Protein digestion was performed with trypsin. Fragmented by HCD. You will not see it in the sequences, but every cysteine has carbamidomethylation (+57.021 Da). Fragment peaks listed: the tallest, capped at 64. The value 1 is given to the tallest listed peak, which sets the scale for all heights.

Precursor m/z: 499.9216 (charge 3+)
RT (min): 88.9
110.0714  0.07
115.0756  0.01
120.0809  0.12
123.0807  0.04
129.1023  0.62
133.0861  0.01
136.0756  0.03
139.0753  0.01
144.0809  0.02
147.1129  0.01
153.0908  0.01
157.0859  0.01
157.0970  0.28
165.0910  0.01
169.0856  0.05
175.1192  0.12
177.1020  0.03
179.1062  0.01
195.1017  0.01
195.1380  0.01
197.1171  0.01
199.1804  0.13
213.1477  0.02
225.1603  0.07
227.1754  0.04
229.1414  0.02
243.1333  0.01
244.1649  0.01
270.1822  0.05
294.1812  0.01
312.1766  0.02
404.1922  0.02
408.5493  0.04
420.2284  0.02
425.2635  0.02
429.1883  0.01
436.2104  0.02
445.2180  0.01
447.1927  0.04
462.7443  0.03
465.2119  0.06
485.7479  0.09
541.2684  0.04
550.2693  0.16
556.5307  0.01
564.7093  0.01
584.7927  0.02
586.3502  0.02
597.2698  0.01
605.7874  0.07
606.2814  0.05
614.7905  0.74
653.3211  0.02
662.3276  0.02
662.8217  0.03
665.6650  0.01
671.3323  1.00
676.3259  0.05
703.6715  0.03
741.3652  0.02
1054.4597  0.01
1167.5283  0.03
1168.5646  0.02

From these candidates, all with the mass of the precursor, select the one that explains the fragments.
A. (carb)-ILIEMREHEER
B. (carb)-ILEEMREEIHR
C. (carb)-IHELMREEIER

B

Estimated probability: 0.99
Identified fragments:
y10++	671.3323
y9++	614.7905
a1	129.1023
b1	157.0970
y8++	550.2693
y1	175.1192
y7++	485.7479
y9-H2O++	605.7874
H immonium	110.0714
y9-NH3++	606.2814
b2	270.1822
y8-H2O++	541.2684
y10-NH3++	662.8217
b10++	662.3276
y2	312.1766
y6++	420.2284
y3	425.2635
b10-H2O++	653.3211
b9-H2O++	584.7927
b9-H2O	1168.5646
int LE	243.1333